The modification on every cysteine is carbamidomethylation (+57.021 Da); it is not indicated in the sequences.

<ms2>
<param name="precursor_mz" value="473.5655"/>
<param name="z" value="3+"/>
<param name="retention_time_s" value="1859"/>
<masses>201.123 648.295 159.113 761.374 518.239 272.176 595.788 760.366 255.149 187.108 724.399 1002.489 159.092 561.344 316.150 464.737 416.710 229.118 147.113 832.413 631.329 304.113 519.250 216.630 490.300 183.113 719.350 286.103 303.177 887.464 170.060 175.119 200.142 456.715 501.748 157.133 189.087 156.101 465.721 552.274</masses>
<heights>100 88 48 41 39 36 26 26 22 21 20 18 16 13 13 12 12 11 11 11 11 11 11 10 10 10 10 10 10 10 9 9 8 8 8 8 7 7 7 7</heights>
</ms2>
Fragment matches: y1 147.113 | y4 490.300 | y6 724.399 | y7 887.464 | y8 1002.489 | y8(2+) 501.748 | y9(2+) 552.274 | y10(2+) 595.788 | b2 229.118 | b3 316.150 | a2 201.123 | internal-STN[+0.9840]-H2O 286.103 | internal-STN[+0.9840] 304.113
Call: DISTN[+0.9840]YYASQKK [0.99]
Monoisotopic mass: 1417.6725 Da; Explained intensity: 33%; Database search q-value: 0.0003; Protein match: Endoplasmin (HSP90B1, Q95M18); Position in protein: 672-683; Protein's organism: Bos taurus; Measured neutral mass: 1417.675 Da; Residues whose order the peaks leave open: D1-I2, Y7-A8, S9-K11

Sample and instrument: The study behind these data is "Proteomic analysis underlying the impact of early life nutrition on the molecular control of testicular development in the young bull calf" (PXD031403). Material from Bos taurus was analysed. Recorded for this sample: material: testes parenchyma. The digest was prepared with trypsin. Instrument and fragmentation method: Q Exactive, HCD.